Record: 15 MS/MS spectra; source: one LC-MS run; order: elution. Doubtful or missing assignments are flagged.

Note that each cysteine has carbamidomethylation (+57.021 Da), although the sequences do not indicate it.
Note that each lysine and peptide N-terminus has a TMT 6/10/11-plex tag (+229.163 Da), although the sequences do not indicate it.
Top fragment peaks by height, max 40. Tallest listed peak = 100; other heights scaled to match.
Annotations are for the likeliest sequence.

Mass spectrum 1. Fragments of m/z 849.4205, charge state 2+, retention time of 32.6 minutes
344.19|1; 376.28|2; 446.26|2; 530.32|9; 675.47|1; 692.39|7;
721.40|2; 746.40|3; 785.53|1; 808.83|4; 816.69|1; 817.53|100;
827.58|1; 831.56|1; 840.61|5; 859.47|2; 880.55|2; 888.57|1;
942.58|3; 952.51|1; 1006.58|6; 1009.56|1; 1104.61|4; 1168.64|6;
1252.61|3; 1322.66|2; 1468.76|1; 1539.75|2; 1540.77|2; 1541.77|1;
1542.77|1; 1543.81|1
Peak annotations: b3 at 530.32, y6 at 692.39, b5 at 746.40, prec-H2O++ at 840.61, b6 at 859.47, b7 at 1006.58, y10 at 1168.64
Putative peptide: NADSELM[Oxidation]PPPPER
Posterior probability: 90%
Matched intensity: 21% | Protein match: Telomerase Cajal body protein 1 (WRAP53, Q9BUR4) | Neutral mass: 1696.826 Da

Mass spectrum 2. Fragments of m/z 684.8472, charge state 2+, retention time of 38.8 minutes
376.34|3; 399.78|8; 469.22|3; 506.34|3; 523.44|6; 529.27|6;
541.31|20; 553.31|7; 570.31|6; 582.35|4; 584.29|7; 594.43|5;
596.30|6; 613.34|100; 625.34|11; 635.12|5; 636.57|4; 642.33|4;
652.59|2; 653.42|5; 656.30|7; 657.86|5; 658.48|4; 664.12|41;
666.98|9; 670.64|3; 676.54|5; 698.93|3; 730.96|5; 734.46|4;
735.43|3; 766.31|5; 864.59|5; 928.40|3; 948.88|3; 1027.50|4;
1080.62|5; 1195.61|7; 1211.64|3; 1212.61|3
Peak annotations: y4 at 506.34, y5 at 635.12, b4 at 734.46
Putative peptide: LVYEESEDR
Posterior probability: 90%
Matched intensity: 3% | Protein match: MBT domain-containing protein 1 (MBTD1, Q05BQ5) | Neutral mass: 1367.680 Da

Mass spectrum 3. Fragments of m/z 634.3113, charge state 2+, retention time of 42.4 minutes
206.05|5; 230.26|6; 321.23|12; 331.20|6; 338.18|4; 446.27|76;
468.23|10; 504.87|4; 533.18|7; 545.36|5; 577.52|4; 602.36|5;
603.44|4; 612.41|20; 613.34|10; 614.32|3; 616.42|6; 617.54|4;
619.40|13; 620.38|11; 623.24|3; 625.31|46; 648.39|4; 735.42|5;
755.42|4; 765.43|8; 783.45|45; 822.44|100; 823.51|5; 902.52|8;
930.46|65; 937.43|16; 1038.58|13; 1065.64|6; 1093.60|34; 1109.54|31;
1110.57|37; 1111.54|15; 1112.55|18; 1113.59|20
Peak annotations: y2-NH3 at 321.23, b1 at 331.20, y2 at 338.18, b2 at 446.27, y3-NH3 at 468.23, b3 at 533.18, b4-H2O at 602.36, b4 at 620.38, prec-H2O++ at 625.31, y4 at 648.39, y5 at 735.42, a5 at 755.42, b5-H2O at 765.43, b5 at 783.45, y6 at 822.44, y6 isotope at 823.51, a6 at 902.52, b6 at 930.46, y7 at 937.43, b7 at 1093.60
Putative peptide: TDSSYFYR
Posterior probability: 99%
Matched intensity: 68% | Protein match: Protein PRR14L (PRR14L, Q5THK1) | Neutral mass: 1266.608 Da

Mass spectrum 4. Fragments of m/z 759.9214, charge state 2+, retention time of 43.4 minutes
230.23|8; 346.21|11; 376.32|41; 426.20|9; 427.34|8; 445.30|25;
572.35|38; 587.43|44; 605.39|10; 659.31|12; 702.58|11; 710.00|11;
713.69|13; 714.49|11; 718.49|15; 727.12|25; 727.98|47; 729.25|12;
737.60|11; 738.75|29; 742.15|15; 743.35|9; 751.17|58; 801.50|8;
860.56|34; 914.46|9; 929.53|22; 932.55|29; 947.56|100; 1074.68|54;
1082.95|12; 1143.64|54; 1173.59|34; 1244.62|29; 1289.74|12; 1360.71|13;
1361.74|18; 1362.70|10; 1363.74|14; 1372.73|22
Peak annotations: y1 at 376.32, b2 at 445.30, y3-H2O at 587.43, y3 at 605.39, y4 at 718.49, prec-H2O++ at 751.17, b5 at 801.50, b6 at 914.46, y7 at 1074.68, b8 at 1143.64
Putative peptide: SQPCVLNDK
Posterior probability: 99%
Matched intensity: 34% | Protein match: Protein FAM53B (FAM53B, Q14153) | Neutral mass: 1517.828 Da

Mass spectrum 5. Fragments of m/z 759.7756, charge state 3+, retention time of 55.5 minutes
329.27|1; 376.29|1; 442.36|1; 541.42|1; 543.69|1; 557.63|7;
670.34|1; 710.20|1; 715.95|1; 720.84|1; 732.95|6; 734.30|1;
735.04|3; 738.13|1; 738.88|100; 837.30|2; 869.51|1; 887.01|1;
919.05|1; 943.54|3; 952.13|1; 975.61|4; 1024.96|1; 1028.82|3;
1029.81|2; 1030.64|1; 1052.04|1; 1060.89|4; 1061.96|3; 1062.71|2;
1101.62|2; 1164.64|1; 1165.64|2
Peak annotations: b6++ at 557.63
Putative peptide: VLVNTKPQEM[Oxidation]GTEK
Posterior probability: 90%
Matched intensity: 5% | Protein match: tRNA dimethylallyltransferase (TRIT1, Q9H3H1) | Neutral mass: 2276.305 Da

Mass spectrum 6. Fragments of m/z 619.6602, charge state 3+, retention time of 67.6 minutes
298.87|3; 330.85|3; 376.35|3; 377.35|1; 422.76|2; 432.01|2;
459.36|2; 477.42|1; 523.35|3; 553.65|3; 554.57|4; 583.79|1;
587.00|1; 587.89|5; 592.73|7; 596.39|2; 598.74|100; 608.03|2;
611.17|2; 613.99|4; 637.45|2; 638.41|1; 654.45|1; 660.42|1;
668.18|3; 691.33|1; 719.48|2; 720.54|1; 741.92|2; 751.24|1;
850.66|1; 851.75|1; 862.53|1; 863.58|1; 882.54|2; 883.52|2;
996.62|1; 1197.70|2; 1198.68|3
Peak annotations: y3++ at 330.85, y1 at 376.35, y1 isotope at 377.35, y2 at 523.35, prec-H2O+++ at 613.99, b10++ at 668.18, b5 at 719.48, b5 isotope at 720.54, b6 at 882.54, b9 at 1197.70
Putative peptide: MLSSAYISDHM[Oxidation]K
Posterior probability: 90%
Matched intensity: 13% | Protein match: Myc-associated zinc finger protein (MAZ, P56270) | Neutral mass: 1855.959 Da

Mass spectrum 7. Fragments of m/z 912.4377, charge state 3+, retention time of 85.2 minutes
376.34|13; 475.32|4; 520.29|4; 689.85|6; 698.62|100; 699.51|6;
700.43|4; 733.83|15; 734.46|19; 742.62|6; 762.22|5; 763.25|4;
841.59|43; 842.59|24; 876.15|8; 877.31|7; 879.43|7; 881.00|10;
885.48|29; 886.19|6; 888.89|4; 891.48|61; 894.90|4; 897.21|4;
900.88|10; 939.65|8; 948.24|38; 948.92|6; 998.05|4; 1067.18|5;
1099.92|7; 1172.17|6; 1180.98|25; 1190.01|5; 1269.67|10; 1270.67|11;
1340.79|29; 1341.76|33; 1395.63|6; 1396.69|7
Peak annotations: y1 at 376.34, y2 at 475.32, y9++ at 698.62, y10++ at 733.83, b4 at 742.62, b5 at 841.59, b5 isotope at 842.59, y14++ at 948.24, b16++ at 1067.18, b9 at 1269.67, b10 at 1340.79, y9 at 1395.63, y9 isotope at 1396.69
Putative peptide: QPTWVPDSEAPNCM[Oxidation]NCQVK
Posterior probability: 99%
Matched intensity: 50% | Protein match: Zinc finger FYVE domain-containing protein 16 (ZFYVE16, Q7Z3T8) | Neutral mass: 2734.291 Da

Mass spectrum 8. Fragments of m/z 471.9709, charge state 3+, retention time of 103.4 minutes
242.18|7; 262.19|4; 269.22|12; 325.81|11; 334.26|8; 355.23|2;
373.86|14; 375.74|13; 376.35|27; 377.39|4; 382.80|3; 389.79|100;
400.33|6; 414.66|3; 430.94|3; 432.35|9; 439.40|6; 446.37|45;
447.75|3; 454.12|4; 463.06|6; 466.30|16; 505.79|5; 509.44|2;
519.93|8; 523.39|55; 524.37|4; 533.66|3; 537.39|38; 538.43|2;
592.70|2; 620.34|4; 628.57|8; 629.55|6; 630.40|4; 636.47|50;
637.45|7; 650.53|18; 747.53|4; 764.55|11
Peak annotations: y2++ at 262.19, b3++ at 269.22, b4++ at 325.81, y1 at 376.35, y1 isotope at 377.39, y4++ at 382.80, b5++ at 389.79, b2 at 400.33, y5++ at 439.40, b6++ at 446.37, prec-H2O+++ at 466.30, a3 at 509.44, b7++ at 519.93, y2 at 523.39, y2 isotope at 524.37, b3 at 537.39, b3 isotope at 538.43, y3 at 636.47, y3 isotope at 637.45, b4 at 650.53, y4-NH3 at 747.53, y4 at 764.55
Putative peptide: AVHLQLFK
Posterior probability: 99%
Matched intensity: 81% | Protein match: DENN domain-containing protein 1C (DENND1C, Q8IV53) | Neutral mass: 1412.891 Da

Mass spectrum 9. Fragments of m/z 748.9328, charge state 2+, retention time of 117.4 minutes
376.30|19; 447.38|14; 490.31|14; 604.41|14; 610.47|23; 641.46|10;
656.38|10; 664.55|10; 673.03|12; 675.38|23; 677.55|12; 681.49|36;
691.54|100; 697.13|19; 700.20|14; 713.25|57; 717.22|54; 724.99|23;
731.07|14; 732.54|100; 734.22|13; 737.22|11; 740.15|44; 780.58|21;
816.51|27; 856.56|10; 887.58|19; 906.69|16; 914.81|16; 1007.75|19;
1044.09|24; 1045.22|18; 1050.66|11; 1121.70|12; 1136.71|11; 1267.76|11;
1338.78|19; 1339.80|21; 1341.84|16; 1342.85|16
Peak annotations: y1 at 376.30, y2 at 447.38, b2 at 490.31, b3 at 604.41, y3 at 610.47, y4 at 681.49, prec-H2O++ at 740.15, y5 at 780.58, b5 at 816.51, b6 at 887.58, y7 at 1007.75, b7 at 1050.66, b8 at 1121.70, y8 at 1136.71
Putative peptide: MENLVAYAK
Posterior probability: 99%
Matched intensity: 31% | Protein match: CREB-binding protein (CREBBP, Q92793) | Neutral mass: 1495.851 Da

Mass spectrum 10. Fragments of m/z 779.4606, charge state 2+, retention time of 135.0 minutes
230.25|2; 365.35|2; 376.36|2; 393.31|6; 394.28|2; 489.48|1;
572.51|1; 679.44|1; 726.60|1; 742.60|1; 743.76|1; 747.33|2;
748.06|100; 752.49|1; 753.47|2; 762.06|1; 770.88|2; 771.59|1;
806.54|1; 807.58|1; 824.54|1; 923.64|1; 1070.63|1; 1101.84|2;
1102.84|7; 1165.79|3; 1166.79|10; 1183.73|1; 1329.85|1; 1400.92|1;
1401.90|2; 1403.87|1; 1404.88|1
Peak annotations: a1 at 365.35, y1 at 376.36, b1 at 393.31, b1 isotope at 394.28, y2 at 489.48, b4 at 752.49, y8 at 1165.79
Putative peptide: YPYVAVM[Oxidation]LK
Posterior probability: 90%
Matched intensity: 11% | Protein match: COMM domain-containing protein 6 (COMMD6, Q7Z4G1) | Neutral mass: 1556.907 Da

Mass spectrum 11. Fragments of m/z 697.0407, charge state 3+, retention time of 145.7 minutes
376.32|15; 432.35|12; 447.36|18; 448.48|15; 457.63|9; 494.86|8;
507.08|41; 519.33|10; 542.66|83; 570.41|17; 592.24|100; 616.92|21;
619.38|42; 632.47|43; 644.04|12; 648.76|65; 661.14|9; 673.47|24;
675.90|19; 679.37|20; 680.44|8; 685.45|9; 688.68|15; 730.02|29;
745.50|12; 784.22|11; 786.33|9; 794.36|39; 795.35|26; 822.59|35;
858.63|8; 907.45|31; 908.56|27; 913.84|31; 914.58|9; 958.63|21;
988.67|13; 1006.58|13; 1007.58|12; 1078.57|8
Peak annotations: y3 at 432.35, y8-H2O++ at 494.86, b8++ at 507.08, y4 at 519.33, b9++ at 542.66, b3 at 570.41, b10++ at 592.24, b11++ at 648.76, y12++ at 661.14, y5 at 679.37, y5 isotope at 680.44, y6 at 794.36, y7 at 907.45, y8 at 1006.58
Putative peptide: QLVAQSGVAVIDCSWAR
Posterior probability: 99%
Matched intensity: 48% | Protein match: 18S rRNA aminocarboxypropyltransferase (TSR3, Q9UJK0) | Neutral mass: 2088.100 Da

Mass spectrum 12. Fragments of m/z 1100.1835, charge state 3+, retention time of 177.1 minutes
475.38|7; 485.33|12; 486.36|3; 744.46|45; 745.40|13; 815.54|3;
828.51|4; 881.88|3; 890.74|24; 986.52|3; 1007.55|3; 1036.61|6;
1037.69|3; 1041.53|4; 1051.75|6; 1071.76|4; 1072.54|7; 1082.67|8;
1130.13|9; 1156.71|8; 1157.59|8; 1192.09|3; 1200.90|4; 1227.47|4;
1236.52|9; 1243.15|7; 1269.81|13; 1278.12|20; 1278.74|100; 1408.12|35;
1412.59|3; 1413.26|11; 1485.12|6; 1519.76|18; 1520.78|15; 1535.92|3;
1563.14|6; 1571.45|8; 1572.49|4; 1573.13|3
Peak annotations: b3 at 475.38, y3 at 485.33, y3 isotope at 486.36, b6 at 744.46, b6 isotope at 745.40, b7 at 815.54, y6 at 828.51, b15++ at 890.74, y8 at 986.52, b17++ at 1007.55, b9 at 1041.53, y18++ at 1051.75, y9-NH3 at 1082.67, y10 at 1156.71, b21++ at 1200.90, b22++ at 1236.52, y22++ at 1278.12, b25++ at 1408.12, y25++ at 1412.59, y13 at 1519.76, y13 isotope at 1520.78
Putative peptide: TGSPGDAPERPPLCDFSEGLSAPMDFYR
Posterior probability: 99%
Matched intensity: 54% | Protein match: Pleckstrin homology domain-containing family M member 2 (PLEKHM2, Q8IWE5) | Neutral mass: 3297.529 Da

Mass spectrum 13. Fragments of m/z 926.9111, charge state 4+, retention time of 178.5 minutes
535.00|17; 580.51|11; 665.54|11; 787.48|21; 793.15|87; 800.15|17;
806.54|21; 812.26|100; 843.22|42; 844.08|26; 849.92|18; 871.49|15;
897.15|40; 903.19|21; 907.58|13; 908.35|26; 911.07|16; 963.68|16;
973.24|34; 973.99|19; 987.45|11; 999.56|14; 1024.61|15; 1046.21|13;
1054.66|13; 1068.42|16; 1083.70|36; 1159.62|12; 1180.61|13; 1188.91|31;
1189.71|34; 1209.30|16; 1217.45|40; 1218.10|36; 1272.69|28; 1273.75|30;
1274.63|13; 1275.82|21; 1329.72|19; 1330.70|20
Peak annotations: b9++ at 665.54, y18+++ at 793.15, y12++ at 843.22, b5 at 871.49, y13++ at 907.58, y14++ at 973.24, y6-H2O at 987.45, b6 at 999.56, y15++ at 1054.66, b7 or y8-H2O at 1159.62, y18++ at 1188.91, y19++ at 1217.45, b8 at 1272.69, y20++ at 1273.75, b9 at 1329.72, b9 isotope at 1330.70
Putative peptide: FFDMTQCIGPNGYMEPYCSTACMNSHK
Posterior probability: 90%
Matched intensity: 42% | Protein match: Zinc finger MYM-type protein 2 (ZMYM2, Q9UBW7) | Neutral mass: 3703.615 Da

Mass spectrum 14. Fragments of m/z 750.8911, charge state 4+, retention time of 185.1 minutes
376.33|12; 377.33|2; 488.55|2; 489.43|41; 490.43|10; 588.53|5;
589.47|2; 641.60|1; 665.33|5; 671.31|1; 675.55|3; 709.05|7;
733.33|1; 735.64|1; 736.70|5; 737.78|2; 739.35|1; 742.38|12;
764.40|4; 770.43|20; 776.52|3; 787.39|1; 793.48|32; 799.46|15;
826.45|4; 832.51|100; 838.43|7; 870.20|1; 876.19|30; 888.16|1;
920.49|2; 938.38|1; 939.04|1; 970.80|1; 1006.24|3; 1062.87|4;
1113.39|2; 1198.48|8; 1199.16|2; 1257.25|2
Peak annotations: y1 at 376.33, y1 isotope at 377.33, y2 at 489.43, y2 isotope at 490.43, y3 at 588.53, y3 isotope at 589.47, y4 at 675.55, y5 at 776.52, b16++ at 1006.24, b17++ at 1062.87, b20-H2O++ or b20-NH3++ at 1198.48
Putative peptide: TFHETLDCCGSSTLTALTTSVLK
Posterior probability: 90%
Matched intensity: 26% | Protein match: CD81 antigen (CD81, P60033) | Neutral mass: 2999.535 Da

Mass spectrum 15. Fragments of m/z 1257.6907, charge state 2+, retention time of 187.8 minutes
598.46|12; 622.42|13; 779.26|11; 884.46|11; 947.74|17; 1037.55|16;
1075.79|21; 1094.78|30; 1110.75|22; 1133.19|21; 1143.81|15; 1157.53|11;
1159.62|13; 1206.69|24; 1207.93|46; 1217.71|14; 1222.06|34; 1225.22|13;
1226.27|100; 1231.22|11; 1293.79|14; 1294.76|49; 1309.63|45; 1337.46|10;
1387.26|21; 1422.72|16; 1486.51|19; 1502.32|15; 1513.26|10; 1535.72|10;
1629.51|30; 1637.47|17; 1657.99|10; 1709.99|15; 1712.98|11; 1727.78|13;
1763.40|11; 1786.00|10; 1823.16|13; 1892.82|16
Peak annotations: y3 at 622.42, b8-H2O at 1075.79, b9 at 1206.69, y9 at 1222.06, b10 at 1293.79, b16 at 1892.82
Putative peptide: VVSQYSSLLSPMSVNAVM[Oxidation]K
Posterior probability: 55%
Lower-ranked matches: anything else [45%]
Neutral mass: 2513.367 Da

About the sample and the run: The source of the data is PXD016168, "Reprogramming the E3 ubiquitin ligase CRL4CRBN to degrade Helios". Taxonomy: Homo sapiens. Conditions of this sample: run type: fraction series; strain: Jurkat; material: cells; health: T-cell acute lymphoblastic leukemia cell line; time: 4 hours; tmt channels: vehicle (DMSO) x3, ALV1 1 µM, ALV2 1 µM; fraction: 16. Peptides were generated by digestion with trypsin. The measurements used Orbitrap Fusion Lumos as the mass spectrometer and CID for fragmentation. Low-resolution MS/MS; allow 0.5 m/z on fragment masses.